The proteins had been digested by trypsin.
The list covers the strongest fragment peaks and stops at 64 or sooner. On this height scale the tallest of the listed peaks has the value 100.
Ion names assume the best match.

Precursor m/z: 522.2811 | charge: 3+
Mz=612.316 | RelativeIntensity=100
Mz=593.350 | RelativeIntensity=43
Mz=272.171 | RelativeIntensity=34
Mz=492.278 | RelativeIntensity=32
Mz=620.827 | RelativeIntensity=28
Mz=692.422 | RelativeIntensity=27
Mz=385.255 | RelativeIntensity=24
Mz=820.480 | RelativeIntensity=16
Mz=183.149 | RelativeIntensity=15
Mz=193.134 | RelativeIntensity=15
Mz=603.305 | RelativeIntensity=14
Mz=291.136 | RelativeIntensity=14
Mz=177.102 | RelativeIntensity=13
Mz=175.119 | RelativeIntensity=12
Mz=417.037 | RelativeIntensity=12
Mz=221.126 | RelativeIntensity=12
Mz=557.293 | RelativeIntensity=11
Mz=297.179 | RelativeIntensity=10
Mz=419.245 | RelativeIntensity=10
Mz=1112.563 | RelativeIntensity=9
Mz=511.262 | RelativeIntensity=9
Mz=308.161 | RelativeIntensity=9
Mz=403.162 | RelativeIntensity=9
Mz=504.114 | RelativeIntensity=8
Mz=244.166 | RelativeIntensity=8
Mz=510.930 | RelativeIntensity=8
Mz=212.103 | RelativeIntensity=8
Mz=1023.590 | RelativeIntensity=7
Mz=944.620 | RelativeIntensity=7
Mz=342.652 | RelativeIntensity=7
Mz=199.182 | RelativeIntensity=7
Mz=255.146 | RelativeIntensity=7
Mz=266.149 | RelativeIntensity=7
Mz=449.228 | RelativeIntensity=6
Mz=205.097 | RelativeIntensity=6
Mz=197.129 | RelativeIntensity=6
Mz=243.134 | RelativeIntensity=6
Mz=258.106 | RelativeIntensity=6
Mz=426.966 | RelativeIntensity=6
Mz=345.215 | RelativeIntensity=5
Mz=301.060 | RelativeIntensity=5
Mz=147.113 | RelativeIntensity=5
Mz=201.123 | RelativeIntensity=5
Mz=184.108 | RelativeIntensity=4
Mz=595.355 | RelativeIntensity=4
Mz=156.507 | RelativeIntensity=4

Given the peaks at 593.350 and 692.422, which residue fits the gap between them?
gap=99.072; residue=valine (V); residue mass=99.068

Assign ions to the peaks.
y1 +R at 175.119 | y2 +P at 272.171 | y3 +I at 385.255 | y3 2+ at 193.134 | y5 +AH at 593.350 | y5 2+ at 297.179 | y6 +V at 692.422 | y7 +Q at 820.480 | y8 2+ +Y at 492.278 | y10 2+ +QE at 620.827 | b2 +NP at 212.103 | y2-NH3 at 255.146 | y10-NH3 2+ at 612.316 | b3-NH3 at 308.161 | a2 at 184.108

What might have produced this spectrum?
1) NPIQEYQVAHIPR (99%)